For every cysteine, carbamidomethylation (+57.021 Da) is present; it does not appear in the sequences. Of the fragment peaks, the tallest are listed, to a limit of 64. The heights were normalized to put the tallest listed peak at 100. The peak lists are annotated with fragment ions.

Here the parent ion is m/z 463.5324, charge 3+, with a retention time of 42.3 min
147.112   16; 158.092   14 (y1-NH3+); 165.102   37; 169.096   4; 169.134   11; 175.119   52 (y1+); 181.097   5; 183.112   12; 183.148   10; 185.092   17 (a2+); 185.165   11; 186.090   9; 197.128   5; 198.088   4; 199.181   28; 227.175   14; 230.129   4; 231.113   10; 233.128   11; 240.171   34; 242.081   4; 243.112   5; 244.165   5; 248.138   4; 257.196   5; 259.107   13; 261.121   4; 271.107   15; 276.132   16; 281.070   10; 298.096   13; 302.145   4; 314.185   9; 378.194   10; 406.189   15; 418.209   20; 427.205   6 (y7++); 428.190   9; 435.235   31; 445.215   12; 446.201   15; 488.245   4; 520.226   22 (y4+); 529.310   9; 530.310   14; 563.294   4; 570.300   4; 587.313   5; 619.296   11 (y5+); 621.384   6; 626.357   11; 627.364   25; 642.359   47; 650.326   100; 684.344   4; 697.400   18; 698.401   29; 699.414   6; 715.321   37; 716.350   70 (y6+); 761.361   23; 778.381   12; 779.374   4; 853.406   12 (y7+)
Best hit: DPYCHPVCANR
Assignment confidence: 99%
Modifications: only the fixed ones
Monoisotopic mass: 1387.5761 Da
Mass error: -0.6 ppm
Share of listed intensity explained: 20%
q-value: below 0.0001
Protein match: General transcription factor 3C polypeptide 5 (GTF3C5, Q9Y5Q8)
Protein's organism: Homo sapiens
Observed mass: 1387.575 Da
Residues whose order the peaks leave open: D1-C4, C8-N10

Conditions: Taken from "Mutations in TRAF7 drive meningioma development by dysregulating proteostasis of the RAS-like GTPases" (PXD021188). The biological source of the sample is Homo sapiens. Recorded for this sample: material: primary meningeal cells; extract: tryptic digest, total proteome. Peptides were produced with trypsin as the protease. Recorded on Q Exactive HF.